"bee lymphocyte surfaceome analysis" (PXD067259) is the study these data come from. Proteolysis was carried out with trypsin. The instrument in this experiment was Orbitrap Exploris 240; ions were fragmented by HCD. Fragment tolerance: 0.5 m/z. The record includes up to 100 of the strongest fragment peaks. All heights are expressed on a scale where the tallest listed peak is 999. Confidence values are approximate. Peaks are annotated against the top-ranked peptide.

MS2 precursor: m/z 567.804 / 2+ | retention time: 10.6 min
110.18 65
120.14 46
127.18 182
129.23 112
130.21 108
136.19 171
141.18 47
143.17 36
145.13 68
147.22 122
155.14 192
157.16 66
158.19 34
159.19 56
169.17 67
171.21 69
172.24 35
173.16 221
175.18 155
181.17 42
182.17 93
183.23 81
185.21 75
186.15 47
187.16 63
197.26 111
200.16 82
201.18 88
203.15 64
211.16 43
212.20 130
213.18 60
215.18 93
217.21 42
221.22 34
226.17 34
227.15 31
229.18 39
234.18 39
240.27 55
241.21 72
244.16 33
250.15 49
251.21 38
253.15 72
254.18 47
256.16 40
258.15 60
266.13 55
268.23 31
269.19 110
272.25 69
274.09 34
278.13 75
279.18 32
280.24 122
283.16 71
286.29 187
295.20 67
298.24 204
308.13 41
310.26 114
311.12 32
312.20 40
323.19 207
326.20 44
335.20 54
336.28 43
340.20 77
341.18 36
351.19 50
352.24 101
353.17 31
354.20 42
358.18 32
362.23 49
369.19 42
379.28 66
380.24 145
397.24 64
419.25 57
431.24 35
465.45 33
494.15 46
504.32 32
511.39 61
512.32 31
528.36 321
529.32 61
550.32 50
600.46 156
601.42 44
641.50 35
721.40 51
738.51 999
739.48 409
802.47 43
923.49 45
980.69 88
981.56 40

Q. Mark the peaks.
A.
y1+ +R	175.18
y4+ +AAN	431.24
y5+ +P	528.36
y6+ +L	641.50
y7+ +P	738.51
y9+ +GQ	923.49
y10+ +G	980.69
b2+ +GP	155.14
b3+ +G	212.20
b4+ +G	269.19
b5+ +Q	397.24
y1-H2O+	157.16
b5-H2O+	379.28
b5-NH3+	380.24
a2+	127.18
a4+	241.21
y5+ iso1	529.32
y7+ iso1	739.48
y10+ iso1	981.56

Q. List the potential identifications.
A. GPGGQPLPAANR
Estimated probability: 99%

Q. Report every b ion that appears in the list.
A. b2, b3, b4 and b5.

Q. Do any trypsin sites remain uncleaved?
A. No.